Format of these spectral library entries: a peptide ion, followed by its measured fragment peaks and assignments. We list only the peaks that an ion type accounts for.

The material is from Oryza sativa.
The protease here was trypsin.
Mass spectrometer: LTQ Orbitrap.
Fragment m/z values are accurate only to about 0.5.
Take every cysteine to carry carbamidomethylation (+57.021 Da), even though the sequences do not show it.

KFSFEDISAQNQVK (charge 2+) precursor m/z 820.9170
276.10 (0.06) "b2"
356.36 (0.07) "y3-H2O"
488.44 (0.09) "y4"
510.42 (0.13) "b4"
622.25 (0.07) "b5-NH3"
639.49 (0.14) "b5"
687.40 (0.41) "y6"
688.32 (0.06) "y6 iso1"
736.33 (0.20) "b6-H2O"
747.83 (0.15) "b13²⁺ or y13-H2O²⁺"
754.31 (0.40) "b6"
774.44 (1.00) "y7"
775.47 (0.13) "y7 iso1"
811.58 (0.32) "precursor-H2O²⁺"
867.43 (0.45) "b7"
887.60 (0.60) "y8"
888.42 (0.12) "y8 iso1"
936.40 (0.10) "b8-H2O"
954.50 (0.25) "b8"
1002.38 (0.31) "y9"
1003.29 (0.07) "y9 iso1"
1113.58 (0.12) "y10-H2O"
1131.61 (0.25) "y10"
1153.54 (0.20) "b10"
1278.55 (0.13) "y11"
1365.62 (0.32) "y12"
1366.52 (0.21) "y12 iso1"
1494.65 (0.21) "b13"
1512.52 (0.26) "y13"
1513.48 (0.07) "y13 iso1"
Confidence: high, 99%

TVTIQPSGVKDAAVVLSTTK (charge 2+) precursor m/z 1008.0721
397.24 (0.04) "b4-H2O"
436.36 (0.04) "y4"
525.27 (0.04) "b5-H2O"
549.46 (0.05) "y5"
648.43 (0.06) "y6"
736.97 (0.16) "y15²⁺"
792.41 (0.35) "y16-H2O²⁺"
889.49 (0.09) "y9"
890.67 (0.03) "y9 iso1"
908.16 (0.29) "y18²⁺"
1126.64 (0.05) "b11"
1132.62 (0.08) "y11"
1133.72 (0.02) "y11 iso1"
1231.52 (0.03) "y12"
1367.78 (0.02) "b14"
1368.70 (0.02) "b14 iso1"
1454.69 (0.09) "y15-H2O"
1472.78 (1.00) "y15"
1473.82 (0.38) "y15 iso1"
1579.89 (0.09) "b16"
1580.82 (0.02) "b16 iso1"
1582.98 (0.03) "y16-H2O"
1583.75 (0.09) "y16-NH3"
1584.88 (0.05) "y16-NH3 iso1"
1600.75 (0.05) "y16"
1601.91 (0.02) "y16 iso1"
Confidence: high, 99%

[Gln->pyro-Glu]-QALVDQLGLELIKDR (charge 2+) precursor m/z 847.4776
290.24 (0.05) "y2"
367.35 (0.04) "a4"
395.19 (0.10) "b4"
418.26 (0.15) "y3"
510.16 (0.11) "b5"
511.25 (0.01) "b5 iso1"
528.94 (0.03) "y9²⁺"
531.44 (0.19) "y4"
532.42 (0.02) "y4 iso1"
592.99 (0.40) "y10²⁺"
638.20 (0.08) "b6"
644.48 (0.26) "y5"
645.54 (0.04) "y5 iso1"
650.40 (0.12) "y11²⁺"
699.97 (0.10) "y12²⁺"
733.38 (0.04) "b7-H2O"
734.33 (0.05) "b7-NH3"
751.33 (0.28) "b7"
752.34 (0.06) "b7 iso1"
755.49 (0.04) "y6-H2O"
756.61 (0.16) "y13²⁺"
773.48 (0.29) "y6"
774.58 (0.07) "y6 iso1"
808.28 (0.23) "b8"
809.32 (0.04) "b8 iso1"
838.47 (0.03) "precursor-H2O²⁺"
886.62 (0.16) "y7"
925.61 (0.02) "y8-H2O"
926.55 (0.03) "y8-NH3"
943.53 (1.00) "y8"
944.56 (0.23) "y8 iso1"
1056.68 (0.31) "y9"
1057.57 (0.11) "y9 iso1"
1184.61 (0.08) "y10"
1185.67 (0.03) "y10 iso1"
1299.72 (0.20) "y11"
1300.75 (0.07) "y11 iso1"
1519.78 (0.14) "b14"
1520.67 (0.08) "b14 iso1"
Confidence: high, 99%